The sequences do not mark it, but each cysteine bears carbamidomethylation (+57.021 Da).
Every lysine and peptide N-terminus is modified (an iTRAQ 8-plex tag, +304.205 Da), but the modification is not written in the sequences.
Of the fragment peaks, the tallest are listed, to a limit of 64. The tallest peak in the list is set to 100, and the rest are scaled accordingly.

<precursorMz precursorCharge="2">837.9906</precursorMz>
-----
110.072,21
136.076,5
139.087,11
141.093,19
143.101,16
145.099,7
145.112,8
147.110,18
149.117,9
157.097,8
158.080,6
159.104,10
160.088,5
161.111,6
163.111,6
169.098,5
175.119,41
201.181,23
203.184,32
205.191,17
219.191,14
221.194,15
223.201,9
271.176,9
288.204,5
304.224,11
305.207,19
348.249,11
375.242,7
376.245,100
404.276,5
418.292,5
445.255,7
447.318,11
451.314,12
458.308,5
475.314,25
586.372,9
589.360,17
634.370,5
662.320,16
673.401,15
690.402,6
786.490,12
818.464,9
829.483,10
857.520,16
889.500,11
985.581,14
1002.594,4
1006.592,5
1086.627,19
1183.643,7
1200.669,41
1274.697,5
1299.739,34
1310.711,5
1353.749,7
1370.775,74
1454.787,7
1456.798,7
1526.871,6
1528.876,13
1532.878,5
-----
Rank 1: AVNTQALSGAGILR (prob. 0.99)
Mods: only the fixed ones | Elemental formula: C65[13C]7H127N22[15N]O22 | Calculated monoisotopic mass: 1673.9731 Da | Intensity explained: 55% | Cleavages seen: 12 of 13 | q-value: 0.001 | Order not fixed by the main ion series: G9-A10
Assigned peaks: 175.12 y1+ | 288.20 y2+ | 458.31 y4+ | 586.37 y6+ | 673.40 y7+ | 786.49 y8+ | 857.52 y9+ | 985.58 y10+ | 1086.63 y11+ | 1200.67 y12+ | 1299.74 y13+ | 376.25 b1+ | 475.31 b2+ | 589.36 b3+ | 690.40 b4+ | 818.46 b5+ | 889.50 b6+ | 1002.59 b7+ | 1274.70 b11+ | 271.18 y2-NH3+ | 1183.64 y12-NH3+ | 1370.78 b12-NH3+ | 348.25 a1+ | 447.32 a2+ | 829.48 p-NH3++

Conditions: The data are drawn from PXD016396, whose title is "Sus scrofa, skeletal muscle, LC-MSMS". The origin of the sample is Sus scrofa domesticus. Proteolysis: trypsin. Precursors were fragmented using HCD; instrument: Orbitrap Fusion.